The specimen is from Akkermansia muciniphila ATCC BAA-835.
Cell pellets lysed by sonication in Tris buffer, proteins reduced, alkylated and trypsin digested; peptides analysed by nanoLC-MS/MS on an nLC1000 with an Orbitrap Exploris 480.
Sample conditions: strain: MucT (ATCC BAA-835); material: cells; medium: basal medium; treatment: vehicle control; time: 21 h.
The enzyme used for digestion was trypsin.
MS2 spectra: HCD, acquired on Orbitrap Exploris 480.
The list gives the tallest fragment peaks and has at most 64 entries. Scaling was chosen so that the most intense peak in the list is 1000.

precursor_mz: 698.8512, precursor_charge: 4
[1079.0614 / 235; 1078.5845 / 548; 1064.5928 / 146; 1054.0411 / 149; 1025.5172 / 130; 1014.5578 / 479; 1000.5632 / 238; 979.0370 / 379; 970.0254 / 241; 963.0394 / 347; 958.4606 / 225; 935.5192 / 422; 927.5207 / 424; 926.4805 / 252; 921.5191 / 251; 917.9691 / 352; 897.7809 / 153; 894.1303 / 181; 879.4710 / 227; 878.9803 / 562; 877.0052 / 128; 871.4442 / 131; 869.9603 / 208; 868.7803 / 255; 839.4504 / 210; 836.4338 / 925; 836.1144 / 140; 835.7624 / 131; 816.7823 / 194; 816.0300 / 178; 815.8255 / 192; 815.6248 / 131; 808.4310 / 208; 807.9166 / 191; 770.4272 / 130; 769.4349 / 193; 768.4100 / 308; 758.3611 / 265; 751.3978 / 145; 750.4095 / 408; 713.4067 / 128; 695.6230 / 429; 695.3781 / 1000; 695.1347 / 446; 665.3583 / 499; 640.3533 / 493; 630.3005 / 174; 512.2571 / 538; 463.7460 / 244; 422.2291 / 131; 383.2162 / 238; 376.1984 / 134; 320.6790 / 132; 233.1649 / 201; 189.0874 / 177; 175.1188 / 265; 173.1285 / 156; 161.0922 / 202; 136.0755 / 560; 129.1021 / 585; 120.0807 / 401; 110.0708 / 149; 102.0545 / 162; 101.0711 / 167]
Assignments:
| m/z | ion |
|---|---|
| 175.12 | y1 |
| 665.36 | y10^2 |
| 750.41 | y12^2 |
| 807.92 | y13^2 |
| 836.43 | y14^2 |
| 917.97 | y15^2 |
| 868.78 | y22^3 |
| 897.78 | y23^3 |
| 189.09 | b2 |
| 958.46 | b9 |
| 161.09 | a2 |
| 102.05 | Imm-E |
| 110.07 | Imm-H |
| 120.08 | Imm-F |
| 136.08 | Imm-Y |
Proposed sequence: TSVFDHGTLYGDGIFEGIRFYNKR
Estimated probability: 0.90
Monoisotopic mass: 2791.3718 Da; Cleavages seen: 8 of 23; Protein: Branched-chain-amino-acid aminotransferase (ilvE, B2UQ25); Species: Akkermansia muciniphila